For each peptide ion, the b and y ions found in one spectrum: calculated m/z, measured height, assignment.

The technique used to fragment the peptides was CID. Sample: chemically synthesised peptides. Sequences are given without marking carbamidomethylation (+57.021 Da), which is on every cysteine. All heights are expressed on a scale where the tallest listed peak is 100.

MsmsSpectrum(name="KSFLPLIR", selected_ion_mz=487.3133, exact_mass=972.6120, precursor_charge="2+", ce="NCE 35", mzs=[175.1190, 216.1343, 249.6736, 288.2030, 343.7154, 363.2027, 401.2871, 423.2658, 476.2867, 498.3398, 573.3395, 611.4239, 686.4236, 758.4923, 799.5076, 845.5244], intensities=[6, 5, 1, 2, 2, 1, 3, 1, 13, 55, 1, 16, 2, 41, 5, 100], ann=["y1+", "b2+", "y4++", "y2+", "b6++", "b3+", "y3+", "y7++", "b4+", "y4+", "b5+", "y5+", "b6+", "y6+", "b7+", "y7+"])

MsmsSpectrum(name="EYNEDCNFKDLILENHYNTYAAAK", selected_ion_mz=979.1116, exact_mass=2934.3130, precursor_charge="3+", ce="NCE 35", mzs=[289.1870, 293.1132, 360.2242, 407.1561, 519.7538, 523.2875, 536.1987, 576.7753, 600.7349, 624.3351, 641.2966, 651.2256, 658.2484, 697.8386, 738.3781, 754.3806, 771.3325, 811.2563, 827.8745, 868.4361, 892.3958, 901.4414, 925.2993, 932.4836, 949.4173, 1006.0178, 1017.9467, 1038.5004, 1063.0393, 1072.3677, 1099.4784, 1143.0546, 1152.5432, 1156.4999, 1200.4626, 1207.0237, 1265.0894, 1281.5858, 1288.5554, 1315.4895, 1322.1108, 1324.0740, 1359.5925, 1394.6699, 1403.6425, 1428.5736, 1507.7540, 1541.6577, 1620.8380, 1654.7417, 1783.7843, 1897.8273], intensities=[4, 2, 11, 6, 20, 6, 4, 24, 9, 15, 15, 11, 4, 35, 33, 24, 15, 70, 13, 54, 15, 100, 41, 35, 19, 15, 20, 43, 19, 19, 19, 50, 48, 17, 81, 22, 31, 26, 26, 41, 37, 26, 31, 57, 22, 11, 7, 13, 4, 6, 7, 6], ann=["y3+", "b2+", "y4+", "b3+", "y9++", "y5+", "b4+", "y10++", "b9++", "y6+", "y11++", "b5+", "b10++", "y12++", "y7+", "y13++", "b12++", "b6+", "b13++", "y15++", "b14++", "y8+", "b7+", "y16++", "b15++", "y17++", "b16++", "y9+", "y18++", "b8+", "b17++", "y19++", "y10+", "b18++", "b9+", "b19++", "y21++", "y11+", "b20++", "b10+", "y22++", "b21++", "b22++", "y12+", "y23++", "b11+", "y13+", "b12+", "y14+", "b13+", "b14+", "b15+"])

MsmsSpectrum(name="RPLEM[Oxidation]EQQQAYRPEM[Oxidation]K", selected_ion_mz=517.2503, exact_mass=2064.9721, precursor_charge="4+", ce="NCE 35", mzs=[248.6475, 254.1611, 294.1482, 322.1653, 338.6760, 346.8394, 367.2452, 386.6866, 389.5256, 420.2076, 432.2118, 450.7158, 455.7262, 475.2260, 496.2878, 519.7555, 520.2436, 524.2378, 567.2520, 578.7744, 583.7848, 591.6177, 604.9467, 614.2930, 640.6295, 643.3232, 647.8141, 695.8246, 712.3354, 772.3658, 773.8752, 785.8531, 839.4080, 900.4244], intensities=[2, 27, 5, 29, 2, 1, 23, 41, 7, 6, 6, 92, 22, 6, 36, 2, 6, 33, 10, 8, 100, 4, 61, 6, 2, 16, 52, 5, 71, 10, 4, 14, 1, 3], ann=["b4++", "b2+", "y2+", "b5++", "y5++", "y8+++", "b3+", "b6++", "y9+++", "y6++", "y10+++", "b7++", "y7++", "y11+++", "b4+", "y8++", "y4+", "y12+++", "y13+++", "b9++", "y9++", "b14+++", "y14+++", "b10++", "b15+++", "b5+", "y10++", "b11++", "y11++", "b6+", "b12++", "y12++", "y6+", "b7+"])

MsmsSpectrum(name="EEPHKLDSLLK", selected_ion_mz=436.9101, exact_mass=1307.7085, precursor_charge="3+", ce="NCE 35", mzs=[408.7631, 425.2087, 525.8190], intensities=[29, 29, 100], ann=["y7++", "b7++", "y9++"])

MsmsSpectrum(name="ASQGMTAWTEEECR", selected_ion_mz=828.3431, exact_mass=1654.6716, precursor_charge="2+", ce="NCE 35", mzs=[335.1496, 344.1565, 464.1922, 475.1969, 505.2058, 540.7244, 576.2446, 593.2348, 647.2817, 685.2792, 722.2774, 749.3085, 792.8245, 823.3251, 934.4088, 1009.4044, 1063.4513, 1080.4415, 1181.4891, 1192.4939, 1312.5297, 1321.5365, 1369.5511, 1481.5671], intensities=[14, 2, 15, 7, 3, 6, 8, 33, 18, 2, 31, 32, 7, 13, 9, 100, 9, 51, 60, 7, 8, 6, 19, 3], ann=["y2+", "b4+", "y3+", "b5+", "y7++", "y8++", "b6+", "y4+", "b7+", "y11++", "y5+", "y12++", "y13++", "y6+", "b9+", "y7+", "b10+", "y8+", "y9+", "b11+", "y10+", "b12+", "y11+", "b13+"])

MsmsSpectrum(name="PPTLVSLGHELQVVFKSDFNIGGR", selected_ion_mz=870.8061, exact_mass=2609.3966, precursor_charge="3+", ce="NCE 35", mzs=[258.6481, 289.1619, 296.1605, 332.1823, 389.6957, 402.2459, 409.2445, 433.2118, 451.7584, 497.2592, 508.3130, 516.2889, 570.7935, 572.8217, 595.3450, 620.3276, 636.8510, 663.3573, 669.8619, 686.3852, 708.4291, 733.8912, 735.9194, 765.4505, 778.3842, 790.4332, 809.4536, 854.9545, 865.4163, 902.5094, 917.0171, 923.4839, 951.9947, 974.5306, 993.5112, 1008.5367, 1031.5520, 1048.0648, 1052.0527, 1101.5869, 1105.0862, 1140.5796, 1144.6361, 1158.1289, 1161.6283, 1190.1390, 1208.6528, 1218.6498, 1239.6481, 1257.1792, 1272.6947, 1338.7164, 1371.7631, 1466.7750, 1470.8315, 1579.8591, 1617.8999], intensities=[1, 3, 3, 3, 3, 5, 12, 3, 8, 8, 13, 31, 19, 21, 8, 5, 100, 69, 17, 87, 13, 17, 35, 17, 29, 31, 23, 24, 5, 13, 14, 15, 50, 21, 44, 18, 12, 6, 55, 36, 8, 63, 15, 33, 14, 4, 21, 9, 36, 12, 10, 8, 13, 4, 8, 3, 3], ann=["y5++", "y3+", "b3+", "y6++", "y7++", "y4+", "b4+", "y8++", "b9++", "y9++", "b5+", "y5+", "y10++", "b11++", "b6+", "y11++", "b12++", "y6+", "y12++", "b13++", "b7+", "y13++", "b14++", "b8+", "y7+", "y14++", "b15++", "y15++", "y8+", "b9+", "b17++", "y16++", "y17++", "b18++", "y9+", "y18++", "b10+", "b19++", "y19++", "y20++", "b20++", "y10+", "b11+", "y21++", "b21++", "b22++", "y22++", "b23++", "y11+", "y23++", "b12+", "y12+", "b13+", "y13+", "b14+", "y14+", "b15+"])

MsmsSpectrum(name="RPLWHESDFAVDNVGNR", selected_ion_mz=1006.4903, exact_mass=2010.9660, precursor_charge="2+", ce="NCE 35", mzs=[346.1833, 445.2518, 511.2462, 553.3245, 559.2947, 584.7803, 620.2989, 669.8331, 674.3217, 690.3834, 727.3466, 730.3317, 773.3900, 784.3680, 819.4260, 823.3713, 833.9023, 844.4272, 906.4581, 919.4344, 928.4398, 991.4955, 1021.4850, 1106.5225, 1168.5535, 1193.5546, 1239.5906, 1322.5972, 1338.6589, 1453.6859, 1459.6560, 1567.7288, 1645.7354, 1666.7972, 1723.8187, 1758.8195, 1837.8616, 1855.8722], intensities=[1, 3, 2, 3, 100, 1, 4, 2, 7, 6, 2, 1, 2, 6, 17, 2, 2, 5, 6, 4, 8, 88, 87, 3, 3, 23, 5, 6, 8, 92, 6, 3, 8, 2, 2, 14, 5, 7], ann=["y3+", "y4+", "b8++", "b4+", "y5+", "b9++", "b10++", "b11++", "y6+", "b5+", "b12++", "y13++", "y7+", "b13++", "b6+", "y14++", "b14++", "y8+", "b7+", "b16++", "y16++", "y9+", "b8+", "y10+", "b9+", "y11+", "b10+", "y12+", "b11+", "b12+", "y13+", "b13+", "y14+", "b14+", "b15+", "y15+", "b16+", "y16+"])

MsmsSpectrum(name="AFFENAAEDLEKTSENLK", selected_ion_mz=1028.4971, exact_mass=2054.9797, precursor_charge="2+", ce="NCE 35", mzs=[366.1812, 374.2398, 495.2238, 503.2824, 588.8090, 590.3144, 609.2667, 653.3303, 680.3038, 688.8488, 691.3621, 724.3674, 733.8436, 751.3409, 777.3596, 781.3889, 819.4570, 841.8809, 845.9102, 880.3835, 898.9023, 919.4443, 948.4996, 955.4443, 992.9786, 995.4105, 1061.5837, 1108.4945, 1176.6107, 1237.5371, 1305.6532, 1365.6321, 1376.6903, 1447.7275, 1466.6798, 1553.7118, 1561.7704, 1682.7544, 1690.8130, 1796.7974, 1837.8815, 1909.8815], intensities=[5, 14, 4, 6, 2, 35, 9, 4, 26, 6, 61, 8, 8, 13, 5, 49, 73, 4, 36, 14, 7, 95, 51, 30, 15, 23, 72, 14, 84, 21, 79, 8, 100, 45, 25, 9, 31, 18, 10, 10, 3, 7], ann=["b3+", "y3+", "b4+", "y4+", "y10++", "y5+", "b5+", "y11++", "b6+", "y12++", "y6+", "y13++", "b13++", "b7+", "b14++", "y14++", "y7+", "b15++", "y15++", "b8+", "b16++", "y16++", "y8+", "b17++", "y17++", "b9+", "y9+", "b10+", "y10+", "b11+", "y11+", "b12+", "y12+", "y13+", "b13+", "b14+", "y14+", "b15+", "y15+", "b16+", "y16+", "b17+"])

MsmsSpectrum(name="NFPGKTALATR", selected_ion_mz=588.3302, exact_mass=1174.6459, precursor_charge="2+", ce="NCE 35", mzs=[262.1186, 347.2037, 359.1714, 380.7374, 409.2481, 457.7745, 460.2878, 531.3250, 632.3726, 716.3726, 760.4676, 817.4890, 914.5418], intensities=[3, 2, 1, 2, 1, 100, 3, 11, 10, 2, 2, 4, 32], ann=["b2+", "y3+", "b3+", "y7++", "y8++", "y9++", "y4+", "y5+", "y6+", "b7+", "y7+", "y8+", "y9+"])

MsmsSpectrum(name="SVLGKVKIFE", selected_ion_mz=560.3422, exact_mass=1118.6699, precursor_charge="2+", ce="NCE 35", mzs=[187.1077, 243.1577, 295.1288, 300.1918, 357.2133, 382.2393, 408.2129, 410.7500, 413.2815, 467.2920, 485.3082, 486.8157, 516.8262, 536.3079, 584.3766, 635.3763, 712.4716, 763.4713, 820.4927, 825.5557, 933.5768, 972.6241], intensities=[13, 1, 15, 6, 5, 3, 2, 6, 3, 100, 6, 10, 7, 13, 8, 12, 8, 9, 36, 17, 26, 6], ann=["b2+", "b5++", "y2+", "b3+", "b4+", "y6++", "y3+", "y7++", "b8++", "y8++", "b5+", "b9++", "y9++", "y4+", "b6+", "y5+", "b7+", "y6+", "y7+", "b8+", "y8+", "b9+"])

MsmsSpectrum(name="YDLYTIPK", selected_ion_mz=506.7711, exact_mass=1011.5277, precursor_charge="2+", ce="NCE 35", mzs=[147.1128, 244.1656, 279.0975, 357.2496, 367.7260, 392.1816, 458.2973, 555.2449, 621.3607, 656.2926, 734.4447, 769.3767, 849.4716, 866.4294], intensities=[2, 31, 48, 9, 2, 18, 26, 4, 50, 4, 100, 11, 15, 3], ann=["y1+", "y2+", "b2+", "y3+", "y6++", "b3+", "y4+", "b4+", "y5+", "b5+", "y6+", "b6+", "y7+", "b7+"])

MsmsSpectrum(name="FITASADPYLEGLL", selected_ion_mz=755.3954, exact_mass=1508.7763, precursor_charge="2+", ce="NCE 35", mzs=[302.2074, 362.2074, 431.2500, 433.2445, 520.2766, 544.3341, 591.3137, 706.3406, 707.3974, 804.4502, 919.4771, 966.4567, 990.5142, 1077.5463, 1079.5408, 1148.5834, 1208.5834, 1265.6049, 1378.6890], intensities=[6, 6, 12, 6, 6, 12, 26, 62, 26, 62, 38, 15, 6, 15, 18, 15, 24, 100, 6], ann=["y3+", "b3+", "y4+", "b4+", "b5+", "y5+", "b6+", "b7+", "y6+", "y7+", "y8+", "b9+", "y9+", "y10+", "b10+", "y11+", "b11+", "b12+", "b13+"])

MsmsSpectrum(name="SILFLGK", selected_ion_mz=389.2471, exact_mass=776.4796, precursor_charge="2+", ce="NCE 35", mzs=[201.1234, 314.2074, 317.2183, 464.2867, 577.3708], intensities=[28, 4, 1, 9, 100], ann=["b2+", "b3+", "y3+", "y4+", "y5+"])

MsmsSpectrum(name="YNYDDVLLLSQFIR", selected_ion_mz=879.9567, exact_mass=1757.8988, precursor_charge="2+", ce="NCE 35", mzs=[278.1135, 288.2030, 435.2714, 441.1768, 544.8450, 556.2038, 563.3300, 602.3585, 650.3621, 659.8719, 671.2308, 741.4036, 763.4461, 770.2991, 798.4250, 876.5302, 883.3832, 989.6143, 996.4673, 1088.6826, 1109.5514, 1196.5834, 1203.7096, 1318.7366, 1324.6420, 1471.7103, 1481.7998, 1584.7944], intensities=[3, 5, 16, 3, 2, 4, 27, 1, 100, 2, 7, 4, 63, 16, 3, 8, 2, 45, 27, 7, 40, 10, 8, 7, 8, 6, 7, 8], ann=["b2+", "y2+", "y3+", "b3+", "y9++", "b4+", "y4+", "y10++", "y5+", "y11++", "b5+", "y12++", "y6+", "b6+", "y13++", "y7+", "b7+", "y8+", "b8+", "y9+", "b9+", "b10+", "y10+", "y11+", "b11+", "b12+", "y12+", "b13+"])